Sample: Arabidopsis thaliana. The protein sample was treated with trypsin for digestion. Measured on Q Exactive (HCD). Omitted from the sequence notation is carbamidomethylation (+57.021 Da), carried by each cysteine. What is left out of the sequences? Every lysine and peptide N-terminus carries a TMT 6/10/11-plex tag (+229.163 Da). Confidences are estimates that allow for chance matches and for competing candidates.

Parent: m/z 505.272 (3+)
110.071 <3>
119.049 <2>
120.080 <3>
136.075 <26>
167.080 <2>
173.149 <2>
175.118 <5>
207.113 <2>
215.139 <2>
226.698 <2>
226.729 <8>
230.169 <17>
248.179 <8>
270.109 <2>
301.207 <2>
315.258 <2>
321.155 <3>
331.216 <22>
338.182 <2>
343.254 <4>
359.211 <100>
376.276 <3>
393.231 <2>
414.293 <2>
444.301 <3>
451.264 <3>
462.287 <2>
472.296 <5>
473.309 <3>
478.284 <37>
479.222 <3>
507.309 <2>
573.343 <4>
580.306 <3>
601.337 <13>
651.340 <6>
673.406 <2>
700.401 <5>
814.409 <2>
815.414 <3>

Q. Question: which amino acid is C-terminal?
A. R, that is, arginine.

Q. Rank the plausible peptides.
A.
1. LEEVYAEIYR 0.99

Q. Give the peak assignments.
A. 136.08 [Imm-Y], 175.12 [y1], 230.17 [whole tag], 315.26 [a1], 321.16 [y2-NH3], 338.18 [y2], 343.25 [b1], 444.30 [a2], 451.26 [y3], 472.30 [b2], 573.34 [a3], 580.31 [y4], 601.34 [b3], 651.34 [y5], 700.40 [b4], 814.41 [y6]